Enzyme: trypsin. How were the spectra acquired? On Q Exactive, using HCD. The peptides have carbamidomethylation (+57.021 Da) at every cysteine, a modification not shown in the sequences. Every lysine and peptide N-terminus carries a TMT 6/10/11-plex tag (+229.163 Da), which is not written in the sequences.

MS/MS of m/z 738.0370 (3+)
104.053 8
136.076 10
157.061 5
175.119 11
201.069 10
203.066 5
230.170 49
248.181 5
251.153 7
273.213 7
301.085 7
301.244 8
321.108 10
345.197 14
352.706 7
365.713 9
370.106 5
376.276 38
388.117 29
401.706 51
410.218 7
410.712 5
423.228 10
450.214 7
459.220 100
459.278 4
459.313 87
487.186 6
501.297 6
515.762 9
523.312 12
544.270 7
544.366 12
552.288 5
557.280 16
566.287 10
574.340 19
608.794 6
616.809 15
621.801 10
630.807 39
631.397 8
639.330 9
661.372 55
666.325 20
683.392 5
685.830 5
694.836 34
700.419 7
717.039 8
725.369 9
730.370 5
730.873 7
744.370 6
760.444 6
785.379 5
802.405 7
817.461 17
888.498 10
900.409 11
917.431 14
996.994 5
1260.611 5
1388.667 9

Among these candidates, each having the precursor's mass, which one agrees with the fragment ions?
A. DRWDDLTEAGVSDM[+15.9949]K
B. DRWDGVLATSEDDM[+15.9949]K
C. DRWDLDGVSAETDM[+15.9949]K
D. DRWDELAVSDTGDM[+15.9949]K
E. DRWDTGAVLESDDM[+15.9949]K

Answer: A, DRWDDLTEAGVSDM[+15.9949]K.

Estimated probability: 0.99
Peaks accounted for: imm(M) (104.05), int. SD (203.07), whole tag (230.17), b2^2 (251.15), b1 (345.20), y1 (376.28), b4^2 (401.71), b5-18^2 (450.21), b5^2 (459.22), y2-64 (459.31), b2 (501.30), b6^2 (515.76), y2 (523.31), b7-18^2 (557.28), b7^2 (566.29), y3-64 (574.34), b8-18^2 (621.80), b8^2 (630.81), y10-18^2 (639.33), y4-64 (661.37), b9^2 (666.33), b10-18^2 (685.83), b10^2 (694.84), y4 (725.37), b11^2 (744.37), y5-64 (760.44), b4-17 (785.38), b4 (802.41), y6-64 (817.46), y7-64 (888.50), b5-17 (900.41), b5 (917.43), b8 (1260.61), b10 (1388.67)